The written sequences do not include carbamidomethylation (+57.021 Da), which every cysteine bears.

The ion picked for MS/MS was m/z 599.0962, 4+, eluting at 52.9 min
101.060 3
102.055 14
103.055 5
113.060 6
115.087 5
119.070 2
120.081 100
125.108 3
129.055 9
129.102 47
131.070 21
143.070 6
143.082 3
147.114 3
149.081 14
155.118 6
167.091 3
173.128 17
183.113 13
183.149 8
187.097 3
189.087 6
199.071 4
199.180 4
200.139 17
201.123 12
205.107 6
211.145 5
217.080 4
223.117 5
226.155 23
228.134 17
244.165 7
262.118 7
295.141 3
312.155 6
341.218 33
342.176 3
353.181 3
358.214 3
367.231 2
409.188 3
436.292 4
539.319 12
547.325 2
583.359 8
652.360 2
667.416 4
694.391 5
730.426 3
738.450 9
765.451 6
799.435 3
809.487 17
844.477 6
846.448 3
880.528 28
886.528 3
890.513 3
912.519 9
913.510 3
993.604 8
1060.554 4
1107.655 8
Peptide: LSEPKPIFFNLNIAAAKPTPPK (almost certain, 99%)
Chemical formula: C114H181N27O29
Monoisotopic mass: 2392.3519 Da
Precursor mass error: +1.6 ppm
Bonds covered: 14 of 21
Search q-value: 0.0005
Source protein: Protein SON (SON, P18583)
Position in protein: 2145-2166
Peak labels: 102.055 (imm. E); 115.087 (internal AA-CO); 120.081 (imm. F); 129.102 (y1-H2O+); 143.082 (internal AA); 147.114 (y1+); 173.128 (a2+); 183.113 (b2-H2O+); 183.149 (internal PI-CO); 189.087 (internal SE-CO); 199.071 (internal SE-H2O); 200.139 (internal AK); 201.123 (b2+); 211.145 (internal PI); 217.080 (internal SE); 226.155 (y2-H2O+); 228.134 (internal NL); 244.165 (y2+); 262.118 (internal FN); 312.155 (b3-H2O+); 341.218 (y3+); 342.176 (internal NLN); 358.214 (internal PIF); 409.188 (internal FFN); 436.292 (internal PKPI); 539.319 (y5+); 583.359 (internal PKPIF); 652.360 (b6+); 667.416 (y6+); 730.426 (internal PKPIFF); 738.450 (y7+); 765.451 (b7+); 809.487 (y8+); 880.528 (y9+); 912.519 (b8+); 993.604 (y10+); 1107.655 (y11+)

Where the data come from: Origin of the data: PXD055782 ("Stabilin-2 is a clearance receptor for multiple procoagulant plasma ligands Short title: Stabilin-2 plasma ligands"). Source species: Homo sapiens. Experimental condition: material: cultured cells incubated with human plasma; treatment: human plasma and biotin (TurboID proximity labeling); extract: streptavidin pull-down of biotinylated proteins. The proteins were cleaved with trypsin. MS2 spectra: HCD, acquired on Q Exactive.